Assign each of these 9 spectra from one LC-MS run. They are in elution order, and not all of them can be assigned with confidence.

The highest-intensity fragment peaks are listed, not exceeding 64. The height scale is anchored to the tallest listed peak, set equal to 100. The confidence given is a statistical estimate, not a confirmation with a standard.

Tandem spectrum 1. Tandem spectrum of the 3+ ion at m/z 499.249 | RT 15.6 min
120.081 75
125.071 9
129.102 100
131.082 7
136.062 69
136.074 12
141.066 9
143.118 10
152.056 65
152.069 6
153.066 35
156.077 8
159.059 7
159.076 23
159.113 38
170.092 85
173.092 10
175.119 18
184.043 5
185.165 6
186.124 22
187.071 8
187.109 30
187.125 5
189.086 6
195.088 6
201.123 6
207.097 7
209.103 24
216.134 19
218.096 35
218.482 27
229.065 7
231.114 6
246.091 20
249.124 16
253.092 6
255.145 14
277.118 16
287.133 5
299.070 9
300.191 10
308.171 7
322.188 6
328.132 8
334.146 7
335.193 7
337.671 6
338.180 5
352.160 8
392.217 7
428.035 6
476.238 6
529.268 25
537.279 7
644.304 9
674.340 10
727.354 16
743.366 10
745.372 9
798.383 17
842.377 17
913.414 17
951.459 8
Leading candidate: NMSVIAHVDHGKST
Reliability: 0.90
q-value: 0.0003
Peptide ends: one end was not made by the enzyme
Labelled peaks: y2 207.097 | y3 335.193 | y4 392.217 | y5 529.268 | y6 644.304 | y7 743.366 | y9 951.459 | y9++ 476.238 | b2 246.091 | y2-H2O 189.086 | b2-NH3 229.065 | a2 218.096

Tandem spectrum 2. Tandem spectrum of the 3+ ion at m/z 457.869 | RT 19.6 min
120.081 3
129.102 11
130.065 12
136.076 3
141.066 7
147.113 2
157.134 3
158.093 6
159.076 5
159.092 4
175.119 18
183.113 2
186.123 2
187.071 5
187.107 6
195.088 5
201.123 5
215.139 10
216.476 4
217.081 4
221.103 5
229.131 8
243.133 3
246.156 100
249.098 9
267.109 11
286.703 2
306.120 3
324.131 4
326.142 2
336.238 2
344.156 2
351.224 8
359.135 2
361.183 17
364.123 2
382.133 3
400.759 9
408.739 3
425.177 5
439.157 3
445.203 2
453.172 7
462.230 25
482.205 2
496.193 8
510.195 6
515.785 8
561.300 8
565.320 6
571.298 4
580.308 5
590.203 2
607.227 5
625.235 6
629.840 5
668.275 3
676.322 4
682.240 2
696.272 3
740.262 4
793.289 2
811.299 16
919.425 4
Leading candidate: ADEHGWDVTDAR
Reliability: 0.98
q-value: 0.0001
Peptide ends: one end was not made by the enzyme
Labelled peaks: y1 175.119 | y2 246.156 | y3 361.183 | y4 462.230 | y5 561.300 | y6 676.322 | y8 919.425 | b2 187.071 | b4 453.172 | b5 510.195 | b6 696.272 | b7 811.299 | y1-NH3 158.093 | y2-NH3 229.131 | y3-NH3 344.156 | y4-NH3 445.203 | b7-H2O 793.289 | a2 159.076 | a4 425.177 | a6 668.275 | int VT-H2O 183.113 | int HG 195.088 | int VT 201.123 | int TD 217.081 | int EH-H2O 249.098 | int EH 267.109 | int EHG-H2O 306.120 | int EHG 324.131 | int GWD 359.135 | int DEH-H2O 364.123 | int DEH 382.133 | int DEHG 439.157 | int HGWD 496.193 | immonium W 159.092

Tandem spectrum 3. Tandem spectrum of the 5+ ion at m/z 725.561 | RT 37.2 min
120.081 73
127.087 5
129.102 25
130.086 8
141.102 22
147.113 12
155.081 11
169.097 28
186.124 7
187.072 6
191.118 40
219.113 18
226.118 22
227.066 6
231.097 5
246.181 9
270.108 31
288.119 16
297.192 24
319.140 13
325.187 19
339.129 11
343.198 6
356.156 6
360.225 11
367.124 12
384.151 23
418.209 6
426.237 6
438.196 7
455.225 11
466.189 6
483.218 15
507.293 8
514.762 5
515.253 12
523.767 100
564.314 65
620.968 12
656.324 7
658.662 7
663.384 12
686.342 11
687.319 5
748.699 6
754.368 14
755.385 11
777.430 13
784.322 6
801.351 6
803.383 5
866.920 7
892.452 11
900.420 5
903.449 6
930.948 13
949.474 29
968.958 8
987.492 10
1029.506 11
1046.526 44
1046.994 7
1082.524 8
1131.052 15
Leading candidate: FAPAGVTTEVKSVEMHHEQLTEGVPGDNVGFNVK
Reliability: 0.90
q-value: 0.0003
Peptide ends: one end was not made by the enzyme
Labelled peaks: y1 147.113 | y2 246.181 | y3 360.225 | y4 507.293 | y5 564.314 | y6 663.384 | y7 777.430 | y8 892.452 | y9 949.474 | y10 1046.526 | y10++ 523.767 | b2 219.113 | y1-H2O 129.102 | y1-NH3 130.086 | y3-NH3 343.198 | y10-NH3 1029.506 | y10-H2O++ 514.762 | y10-NH3++ 515.253 | a2 191.118 | int PG-CO 127.087 | int AP-CO 141.102 | int PG 155.081 | int AP 169.097 | int EG 187.072 | int PAG 226.118 | int TE 231.097 | int PGD 270.108 | int TEG 288.119 | int GFN 319.140 | int PAGV 325.187 | int PGDN 384.151 | int NVGF 418.209 | int PAGVT 426.237 | int PGDNV 483.218 | immonium F 120.081

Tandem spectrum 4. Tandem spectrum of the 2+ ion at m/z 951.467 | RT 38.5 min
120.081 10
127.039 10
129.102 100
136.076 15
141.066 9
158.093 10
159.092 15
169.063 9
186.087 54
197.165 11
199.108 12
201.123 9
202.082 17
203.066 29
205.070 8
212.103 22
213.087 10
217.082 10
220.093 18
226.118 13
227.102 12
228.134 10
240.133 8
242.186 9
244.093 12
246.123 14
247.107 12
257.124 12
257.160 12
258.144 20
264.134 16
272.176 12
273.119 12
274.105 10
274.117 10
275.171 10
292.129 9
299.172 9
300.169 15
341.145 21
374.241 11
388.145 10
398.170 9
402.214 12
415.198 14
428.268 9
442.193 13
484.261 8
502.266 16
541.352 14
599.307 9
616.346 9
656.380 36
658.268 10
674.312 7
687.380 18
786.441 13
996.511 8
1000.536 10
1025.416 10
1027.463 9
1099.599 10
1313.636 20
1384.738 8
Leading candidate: KIWLDPNETSEIANANS
Reliability: 0.90
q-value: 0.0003
Peptide ends: one end was not made by the enzyme
Labelled peaks: y2 220.093 | b2 242.186 | b3 428.268 | b4 541.352 | b5 656.380 | b8 996.511 | b11 1313.636 | y2-H2O 202.082 | y2-NH3 203.066 | y3-H2O 273.119 | y3-NH3 274.105 | y4-NH3 388.145 | int ANA 257.124 | int IAN 299.172 | int PNE 341.145 | int WLD 415.198 | int PNET 442.193 | int PNETSE 658.268 | immonium W 159.092

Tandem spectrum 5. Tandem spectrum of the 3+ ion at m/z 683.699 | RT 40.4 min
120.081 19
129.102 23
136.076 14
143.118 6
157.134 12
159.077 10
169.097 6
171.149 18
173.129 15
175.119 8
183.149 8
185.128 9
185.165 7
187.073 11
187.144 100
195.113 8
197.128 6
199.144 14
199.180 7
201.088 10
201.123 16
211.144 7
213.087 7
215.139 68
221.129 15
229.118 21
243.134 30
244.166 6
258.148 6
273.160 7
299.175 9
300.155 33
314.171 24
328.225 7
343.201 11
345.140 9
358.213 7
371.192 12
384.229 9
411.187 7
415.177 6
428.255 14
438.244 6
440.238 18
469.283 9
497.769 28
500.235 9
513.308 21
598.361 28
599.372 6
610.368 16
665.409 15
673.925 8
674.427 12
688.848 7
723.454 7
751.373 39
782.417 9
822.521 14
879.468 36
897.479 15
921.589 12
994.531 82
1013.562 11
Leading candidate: TLLEAIDAIDPPSRPTDKP
Reliability: 0.85
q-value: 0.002
Peptide ends: one end was not made by the enzyme
Labelled peaks: y2 244.166 | y8 897.479 | y9 994.531 | y9++ 497.769 | b2 215.139 | b3 328.225 | y7-H2O 782.417 | y8-H2O 879.468 | y8-H2O++ 440.238 | b2-H2O 197.128 | a2 187.144 | int AID 300.155 | int LEA 314.171 | int AIDA 371.192 | int PPSR 438.244

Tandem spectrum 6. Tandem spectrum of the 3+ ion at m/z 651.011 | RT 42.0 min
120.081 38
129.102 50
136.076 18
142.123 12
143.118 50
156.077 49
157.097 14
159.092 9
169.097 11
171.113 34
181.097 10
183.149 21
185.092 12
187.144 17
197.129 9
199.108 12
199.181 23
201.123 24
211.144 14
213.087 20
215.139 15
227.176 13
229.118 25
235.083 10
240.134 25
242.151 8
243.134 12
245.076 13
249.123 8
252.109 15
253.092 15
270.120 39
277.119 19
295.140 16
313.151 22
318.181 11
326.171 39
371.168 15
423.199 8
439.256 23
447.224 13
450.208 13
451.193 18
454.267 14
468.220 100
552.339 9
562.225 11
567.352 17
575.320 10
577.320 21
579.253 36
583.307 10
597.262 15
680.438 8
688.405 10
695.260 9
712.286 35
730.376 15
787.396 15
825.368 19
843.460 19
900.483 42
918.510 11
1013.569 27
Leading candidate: AVFEKPDILLLDEPTNH
Reliability: 0.99
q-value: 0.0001
Peptide ends: one end was not made by the enzyme
Labelled peaks: y1 156.077 | y2 270.120 | y3 371.168 | y4 468.220 | y5 597.262 | y6 712.286 | y7 825.368 | b2 171.113 | b3 318.181 | b4 447.224 | b5 575.320 | b7 787.396 | b8 900.483 | b9 1013.569 | y2-H2O 252.109 | y2-NH3 253.092 | y4-H2O 450.208 | y4-NH3 451.193 | y5-H2O 579.253 | y6-NH3 695.260 | a2 143.118 | int PT-H2O 181.097 | int PD-CO 185.092 | int PT 199.108 | int IL-CO 199.181 | int DI-CO 201.123 | int PD 213.087 | int IL 227.176 | int DI 229.118 | int DE 245.076 | int FE-CO 249.123 | int FE 277.119 | int PTN-H2O 295.140 | int PTN 313.151 | int PDI 326.171 | int PDIL 439.256 | int KPDI 454.267 | int PDILL 552.339 | immonium F 120.081

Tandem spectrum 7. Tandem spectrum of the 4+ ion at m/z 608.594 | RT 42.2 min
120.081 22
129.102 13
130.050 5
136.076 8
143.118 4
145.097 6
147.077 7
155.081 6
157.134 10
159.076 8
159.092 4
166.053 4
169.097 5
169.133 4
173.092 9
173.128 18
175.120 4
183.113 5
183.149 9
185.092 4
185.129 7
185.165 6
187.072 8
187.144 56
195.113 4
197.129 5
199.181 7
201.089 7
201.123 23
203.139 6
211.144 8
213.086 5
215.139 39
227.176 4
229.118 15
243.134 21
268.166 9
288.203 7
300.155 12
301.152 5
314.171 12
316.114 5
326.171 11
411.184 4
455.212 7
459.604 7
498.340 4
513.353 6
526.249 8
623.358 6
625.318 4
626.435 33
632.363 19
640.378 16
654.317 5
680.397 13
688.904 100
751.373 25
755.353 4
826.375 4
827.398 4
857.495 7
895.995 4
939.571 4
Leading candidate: TLLEAIDAIDPPSRPTDKPLRL
Reliability: 0.90
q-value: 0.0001
Peptide ends: one end was not made by the enzyme
Labelled peaks: y2 288.203 | y4 498.340 | y5 626.435 | y8 939.571 | y11++ 640.378 | y12++ 688.904 | y12+++ 459.604 | y16++ 895.995 | b2 215.139 | y12-NH3++ 680.397 | b2-H2O 197.129 | a2 187.144 | int AI-CO 157.134 | int DA-CO 159.076 | int EA-CO 173.092 | int PL-CO 183.149 | int PS 185.092 | int AI 185.129 | int DA 187.072 | int PP 195.113 | int LL-CO 199.181 | int EA 201.089 | int ID-CO 201.123 | int PL 211.144 | int DP 213.086 | int LL 227.176 | int ID 229.118 | int LE 243.134 | int AID 300.155 | int LEA 314.171 | int IDP 326.171 | int PSRPTD 654.317

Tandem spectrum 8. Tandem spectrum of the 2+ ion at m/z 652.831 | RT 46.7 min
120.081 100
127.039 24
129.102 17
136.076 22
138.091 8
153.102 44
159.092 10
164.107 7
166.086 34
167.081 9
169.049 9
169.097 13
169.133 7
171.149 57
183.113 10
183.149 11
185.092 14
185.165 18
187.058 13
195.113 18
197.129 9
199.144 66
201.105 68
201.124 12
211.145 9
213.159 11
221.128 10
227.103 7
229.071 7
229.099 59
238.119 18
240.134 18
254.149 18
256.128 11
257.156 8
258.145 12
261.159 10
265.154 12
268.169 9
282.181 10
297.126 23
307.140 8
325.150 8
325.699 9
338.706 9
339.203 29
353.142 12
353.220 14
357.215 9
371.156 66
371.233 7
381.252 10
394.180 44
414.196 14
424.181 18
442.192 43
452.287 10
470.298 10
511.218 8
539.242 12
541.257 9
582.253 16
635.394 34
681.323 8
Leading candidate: VVISAPSADAPMF
Reliability: 0.75
Labelled peaks: y1 166.086 | y2 297.126 | y3 394.180 | b2 199.144 | b5 470.298 | b4-H2O 381.252 | b5-H2O 452.287 | a2 171.149 | int SAP-H2O 238.119 | int SAP 256.128 | int PSAD 371.156 | int PSADA 442.192 | int PSADAP 539.242 | immonium F 120.081

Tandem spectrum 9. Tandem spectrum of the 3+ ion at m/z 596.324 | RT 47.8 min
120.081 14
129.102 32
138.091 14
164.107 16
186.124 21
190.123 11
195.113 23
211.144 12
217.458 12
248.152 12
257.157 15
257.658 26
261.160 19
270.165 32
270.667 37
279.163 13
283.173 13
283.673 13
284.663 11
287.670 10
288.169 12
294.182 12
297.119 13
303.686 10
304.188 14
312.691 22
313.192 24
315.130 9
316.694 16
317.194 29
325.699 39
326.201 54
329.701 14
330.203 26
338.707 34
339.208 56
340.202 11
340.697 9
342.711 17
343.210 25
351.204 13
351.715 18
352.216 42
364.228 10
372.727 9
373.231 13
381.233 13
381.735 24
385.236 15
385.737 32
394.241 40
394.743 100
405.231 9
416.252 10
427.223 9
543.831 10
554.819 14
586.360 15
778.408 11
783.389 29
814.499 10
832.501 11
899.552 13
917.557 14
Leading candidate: LPITDNELIEANLGKF
Reliability: 0.65
Labelled peaks: y2 294.182 | y3 351.204 | y7 778.408 | b2 211.144 | b7 783.389 | immonium F 120.081

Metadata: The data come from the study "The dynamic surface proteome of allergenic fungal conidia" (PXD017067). Recorded for this sample: organism: Alternaria alternata; material: resting conidia. Enzyme: trypsin. Source instrument: Q Exactive.